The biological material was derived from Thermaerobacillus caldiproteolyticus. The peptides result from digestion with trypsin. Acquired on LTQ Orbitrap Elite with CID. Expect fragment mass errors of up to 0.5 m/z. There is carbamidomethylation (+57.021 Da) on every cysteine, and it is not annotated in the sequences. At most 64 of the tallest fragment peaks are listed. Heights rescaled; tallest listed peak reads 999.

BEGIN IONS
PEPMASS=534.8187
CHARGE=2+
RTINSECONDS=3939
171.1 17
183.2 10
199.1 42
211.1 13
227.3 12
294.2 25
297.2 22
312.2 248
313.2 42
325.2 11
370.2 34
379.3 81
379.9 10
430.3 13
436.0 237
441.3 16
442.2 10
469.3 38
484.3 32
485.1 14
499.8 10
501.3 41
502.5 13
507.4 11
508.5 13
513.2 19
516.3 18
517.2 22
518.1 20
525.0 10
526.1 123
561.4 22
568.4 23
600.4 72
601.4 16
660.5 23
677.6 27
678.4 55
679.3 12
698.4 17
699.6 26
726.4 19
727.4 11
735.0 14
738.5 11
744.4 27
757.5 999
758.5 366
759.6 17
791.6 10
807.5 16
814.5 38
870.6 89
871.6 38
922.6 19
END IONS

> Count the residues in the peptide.
Number of residues: 10.

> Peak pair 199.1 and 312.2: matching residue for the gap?
The match is leucine or isoleucine (L/I): gap 113.1, residue mass 113.1.

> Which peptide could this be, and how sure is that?
TPIPVTEAIK - very strong, 99%

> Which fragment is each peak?
b2 at 199.1, b3-18 at 294.2, b3 at 312.2, y7^2 at 379.3, y8^2 at 436.0, y9^2 at 484.3, precursor-18^2 at 526.1, y5 at 561.4, y6 at 660.5, y7 at 757.5, y7+i at 758.5, y8 at 870.6, y8+i at 871.6